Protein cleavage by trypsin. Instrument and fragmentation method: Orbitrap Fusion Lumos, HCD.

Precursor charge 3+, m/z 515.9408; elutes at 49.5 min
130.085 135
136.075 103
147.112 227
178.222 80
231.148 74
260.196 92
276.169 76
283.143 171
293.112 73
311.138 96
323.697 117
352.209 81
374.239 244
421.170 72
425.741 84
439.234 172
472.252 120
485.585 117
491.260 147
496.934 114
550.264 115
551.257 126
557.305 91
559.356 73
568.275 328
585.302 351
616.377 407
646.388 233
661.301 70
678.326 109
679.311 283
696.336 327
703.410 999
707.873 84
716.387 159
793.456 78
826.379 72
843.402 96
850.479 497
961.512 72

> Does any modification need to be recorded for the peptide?
Yes, this peptide has a diglycine remnant of ubiquitin on K8.

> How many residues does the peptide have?
Residues: 11.

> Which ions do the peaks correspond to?
y5 = 703.410 | y6 = 850.479 | y4 = 616.377 | b4 = 568.275 | b5 = 696.336 | b5-NH3 = 679.311 | y3 = 374.239 | y1 = 147.112 | b3 = 439.234 | int. FY-CO = 283.143 | y1-NH3 = 130.085 | b4-H2O = 550.264 | b5-H2O = 678.326 | Imm-Y = 136.075 | int. FY = 311.138 | b6 = 843.402 | y2 = 260.196 | int. SK[GG]NI = 557.305 | y6++ = 425.741 | y5++ = 352.209 | b2 = 276.169 | int. YE = 293.112 | int. YEQ = 421.170 | b6-NH3 = 826.379 | y7-NH3 = 961.512

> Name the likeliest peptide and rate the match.
KFYEQFSK[GG]NIK 99%

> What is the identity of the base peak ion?
mz=703.410; ion=y5; description=the last 5 residues (SKNIK), charge 1+